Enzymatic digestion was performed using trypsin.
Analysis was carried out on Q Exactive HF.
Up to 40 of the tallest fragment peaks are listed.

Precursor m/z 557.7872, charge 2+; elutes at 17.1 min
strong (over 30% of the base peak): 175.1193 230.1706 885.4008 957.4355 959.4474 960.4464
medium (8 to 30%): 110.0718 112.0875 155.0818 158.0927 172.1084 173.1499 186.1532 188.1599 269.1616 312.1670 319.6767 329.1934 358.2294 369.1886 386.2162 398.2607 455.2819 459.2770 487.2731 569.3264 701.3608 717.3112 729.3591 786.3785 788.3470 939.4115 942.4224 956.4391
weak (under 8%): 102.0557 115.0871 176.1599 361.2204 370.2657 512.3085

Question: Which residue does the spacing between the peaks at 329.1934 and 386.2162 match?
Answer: A gap of 57.0228 fits glycine (G), residue mass 57.0215.

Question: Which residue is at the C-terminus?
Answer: Arginine [R].

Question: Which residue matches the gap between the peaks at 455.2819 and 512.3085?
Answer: The match is glycine (G): gap 57.0266, residue mass 57.0215.

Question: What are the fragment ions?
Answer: 230.17 -> intact tag, 175.12 -> y1, 786.38 -> b7, 312.17 -> y3-NH3, 158.09 -> y1-NH3, 788.35 -> y9, 112.09 -> Imm-R-NH3, 701.36 -> a6, 729.36 -> b6, 369.19 -> y4-NH3, 569.33 -> b5, 455.28 -> b3, 398.26 -> b2, 329.19 -> y3, 717.31 -> y8, 386.22 -> y4, 370.27 -> a2, 512.31 -> b4

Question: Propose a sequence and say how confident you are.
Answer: [TMT6plex]-PAGGGC[Carbamidomethyl]GPGR
Reliability: firm, 99%

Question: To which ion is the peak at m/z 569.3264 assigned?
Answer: The m/z 569.3264 peak is b5, meaning the first 5 residues (PAGGG), charge 1+.

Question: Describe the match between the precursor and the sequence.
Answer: Compared with the calculated m/z (557.7849), the error amounts to +4.2 ppm.

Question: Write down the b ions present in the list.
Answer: b2, b3, b4, b5, b6 and b7.